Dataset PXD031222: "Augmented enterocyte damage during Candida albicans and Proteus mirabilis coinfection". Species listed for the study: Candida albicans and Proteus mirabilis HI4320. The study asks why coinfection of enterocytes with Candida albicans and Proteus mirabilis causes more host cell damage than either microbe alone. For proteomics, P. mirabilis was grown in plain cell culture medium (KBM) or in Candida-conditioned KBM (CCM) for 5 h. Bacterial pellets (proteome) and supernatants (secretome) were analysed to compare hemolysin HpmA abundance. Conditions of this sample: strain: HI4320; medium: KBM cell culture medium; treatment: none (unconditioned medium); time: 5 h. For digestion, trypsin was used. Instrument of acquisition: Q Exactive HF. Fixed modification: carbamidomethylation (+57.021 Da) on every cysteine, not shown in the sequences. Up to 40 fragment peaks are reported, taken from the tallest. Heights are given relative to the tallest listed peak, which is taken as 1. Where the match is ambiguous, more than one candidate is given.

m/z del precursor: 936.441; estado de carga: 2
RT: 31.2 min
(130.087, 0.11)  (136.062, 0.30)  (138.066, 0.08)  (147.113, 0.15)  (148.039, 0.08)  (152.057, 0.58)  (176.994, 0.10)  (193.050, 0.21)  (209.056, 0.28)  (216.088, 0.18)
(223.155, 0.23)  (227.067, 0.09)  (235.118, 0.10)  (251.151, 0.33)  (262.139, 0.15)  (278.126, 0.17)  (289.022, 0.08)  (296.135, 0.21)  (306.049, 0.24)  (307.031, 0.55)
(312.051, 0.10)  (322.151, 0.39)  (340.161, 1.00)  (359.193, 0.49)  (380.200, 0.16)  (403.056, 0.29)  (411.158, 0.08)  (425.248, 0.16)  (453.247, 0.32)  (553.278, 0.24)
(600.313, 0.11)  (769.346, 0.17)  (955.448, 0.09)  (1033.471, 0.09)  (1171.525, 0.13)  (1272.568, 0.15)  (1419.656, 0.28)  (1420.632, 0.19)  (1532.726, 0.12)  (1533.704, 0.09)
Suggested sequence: TTHLFTSESVSEGHPDK - 99%
Molecular formula: C80H122N22O30
Bonds covered: 10 of 16
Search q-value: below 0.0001
Organism: Proteus mirabilis
Precursor neutral mass: 1870.867 Da
Stretches of unproven order: T1-H3, S7-E8, S9-V10, S11-E12, G13-H14
What each peak is: 130.087 y1-NH3 | 147.113 y1 | 223.155 HL-CO internal | 235.118 HP internal | 251.151 HL internal | 262.139 y2 | 322.151 b3-H2O | 340.161 b3 | 359.193 y3 | 425.248 a4 | 453.247 b4 | 553.278 y5 | 600.313 b5 | 769.346 y7 | 955.448 y9 | 1171.525 y11 | 1272.568 y12 | 1532.726 y14